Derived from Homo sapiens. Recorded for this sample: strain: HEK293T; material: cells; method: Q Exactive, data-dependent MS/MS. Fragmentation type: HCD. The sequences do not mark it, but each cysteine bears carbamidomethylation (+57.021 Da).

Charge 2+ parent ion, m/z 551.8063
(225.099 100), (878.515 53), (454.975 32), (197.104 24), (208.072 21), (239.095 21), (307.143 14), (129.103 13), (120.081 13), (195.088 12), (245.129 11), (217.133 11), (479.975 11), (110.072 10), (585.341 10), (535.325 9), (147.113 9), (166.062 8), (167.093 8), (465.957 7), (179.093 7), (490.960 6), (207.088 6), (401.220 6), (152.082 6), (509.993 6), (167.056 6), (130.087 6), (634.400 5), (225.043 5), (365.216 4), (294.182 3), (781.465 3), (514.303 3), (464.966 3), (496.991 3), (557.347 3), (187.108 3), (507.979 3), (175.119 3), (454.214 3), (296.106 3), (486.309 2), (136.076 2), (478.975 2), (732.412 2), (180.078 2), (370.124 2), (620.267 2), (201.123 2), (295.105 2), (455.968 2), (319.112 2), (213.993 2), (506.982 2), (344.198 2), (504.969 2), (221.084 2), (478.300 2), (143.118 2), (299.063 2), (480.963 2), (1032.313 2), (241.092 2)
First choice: SHPFVGLAFK (0.99)
Matched intensity: 57%
Cleavages seen: 8 of 9
Observed mass: 1101.598 Da
Labelled peaks: 110.072: imm(H), 120.081: imm(F), 129.103: y(1)-H2O, 130.087: y(1)-NH3, 147.113: y(1), 197.104: a(2), 207.088: b(2)-H2O, 217.133: internal-PF-CO, 225.099: b(2), 245.129: internal-PF, 294.182: y(2), 344.198: internal-PFV, 365.216: y(3), 401.220: internal-PFVG, 478.300: y(4), 514.303: internal-PFVGL, 535.325: y(5), 585.341: internal-PFVGLA, 634.400: y(6), 781.465: y(7), 878.515: y(8)